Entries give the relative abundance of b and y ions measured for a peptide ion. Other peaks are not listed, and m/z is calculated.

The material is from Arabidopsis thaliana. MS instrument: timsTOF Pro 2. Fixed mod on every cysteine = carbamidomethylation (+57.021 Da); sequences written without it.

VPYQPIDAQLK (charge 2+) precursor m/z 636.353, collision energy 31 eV
488.250; 100 "b4"
574.320; 81 "y5"
784.456; 48 "y7"
813.414; 64 "b7"
912.515; 58 "y8"

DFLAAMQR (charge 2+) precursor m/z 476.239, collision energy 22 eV
263.103; 44 "b2"
303.178; 52 "y2"
376.187; 55 "b3"
434.218; 41 "y3"
447.224; 17 "b4"
505.255; 65 "y4"
518.261; 46 "b5"
576.292; 100 "y5"
689.376; 41 "y6"
777.360; 18 "b7"

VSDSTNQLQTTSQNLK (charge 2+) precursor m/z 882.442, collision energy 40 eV
374.240; 62 "y3"
490.214; 46 "b5"
589.330; 33 "y5"
604.257; 62 "b6"
690.378; 87 "y6"
732.316; 60 "b7"
791.426; 100 "y7"
845.400; 48 "b8"
919.484; 89 "y8"
973.458; 73 "b9"
1032.568; 72 "y9"
1160.627; 28 "y10"
1175.554; 7 "b11"

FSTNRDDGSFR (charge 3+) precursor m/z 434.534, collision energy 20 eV
409.219; 25 "y3"
466.241; 21 "y4"
483.723; 61 "y8^2"
534.247; 67 "y9^2"
577.763; 100 "y10^2"
581.268; 15 "y5"
696.295; 17 "y6"
980.407; 21 "b9"

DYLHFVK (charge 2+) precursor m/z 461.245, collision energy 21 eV
246.181; 100 "y2"
393.250; 87 "y3"
529.241; 42 "b4"
530.309; 90 "y4"
643.393; 85 "y5"
676.309; 61 "b5"
775.377; 25 "b6"

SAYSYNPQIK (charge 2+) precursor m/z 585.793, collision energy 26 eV
485.308; 62 "y4"
599.351; 88 "y5"
762.414; 100 "y6"
849.446; 57 "y7"
911.389; 51 "b8"
1012.510; 76 "y8"
1083.547; 48 "y9"